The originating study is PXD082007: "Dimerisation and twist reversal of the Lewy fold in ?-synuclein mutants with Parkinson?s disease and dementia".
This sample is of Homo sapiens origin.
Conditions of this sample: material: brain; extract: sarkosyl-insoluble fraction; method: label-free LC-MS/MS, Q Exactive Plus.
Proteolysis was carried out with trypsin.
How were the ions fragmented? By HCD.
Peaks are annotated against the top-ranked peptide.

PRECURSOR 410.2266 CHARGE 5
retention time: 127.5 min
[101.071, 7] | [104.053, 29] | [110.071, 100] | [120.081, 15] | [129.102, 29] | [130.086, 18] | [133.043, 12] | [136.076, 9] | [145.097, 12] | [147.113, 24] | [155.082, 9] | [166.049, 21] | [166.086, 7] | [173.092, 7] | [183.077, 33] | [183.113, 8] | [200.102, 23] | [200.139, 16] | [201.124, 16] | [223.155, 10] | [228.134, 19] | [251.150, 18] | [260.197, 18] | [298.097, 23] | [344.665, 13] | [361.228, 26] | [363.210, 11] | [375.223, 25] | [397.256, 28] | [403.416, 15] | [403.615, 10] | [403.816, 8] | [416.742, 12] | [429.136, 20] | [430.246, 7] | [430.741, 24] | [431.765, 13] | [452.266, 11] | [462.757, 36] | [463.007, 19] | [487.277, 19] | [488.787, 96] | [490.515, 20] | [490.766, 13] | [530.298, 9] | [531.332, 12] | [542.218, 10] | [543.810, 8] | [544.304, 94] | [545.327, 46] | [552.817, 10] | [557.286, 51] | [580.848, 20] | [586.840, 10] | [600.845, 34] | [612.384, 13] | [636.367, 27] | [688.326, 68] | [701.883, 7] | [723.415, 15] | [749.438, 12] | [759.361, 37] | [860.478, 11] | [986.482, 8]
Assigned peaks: imm. Q at 101.071; imm. M at 104.053; imm. H at 110.071; y_1-H2O at 129.102; y_1-NH3 at 130.086; imm. C(cam) at 133.043; y_1 at 147.113; b_2-NH3 at 183.077; b_2 at 200.102; y_2 at 260.197; y_5++ at 344.665; y_3 at 397.256; internal MC[Carbamidomethyl]H at 429.136; internal MC[Carbamidomethyl]HL at 542.218; y_4 at 557.286; b_12-NH3++ at 636.367; y_5 at 688.326; y_6 at 759.361; y_8 at 986.482
Suggested sequence: AQALRLASHLNLAMC[Carbamidomethyl]HLK
Confidence: 90%
Molecular formula: C88H151N29O23S2
Calculated monoisotopic mass: 2046.0979 Da
Precursor error: -0.6 ppm
Explained intensity: 39%
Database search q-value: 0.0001
Protein's organism: Homo sapiens
Neutral mass: 2046.097 Da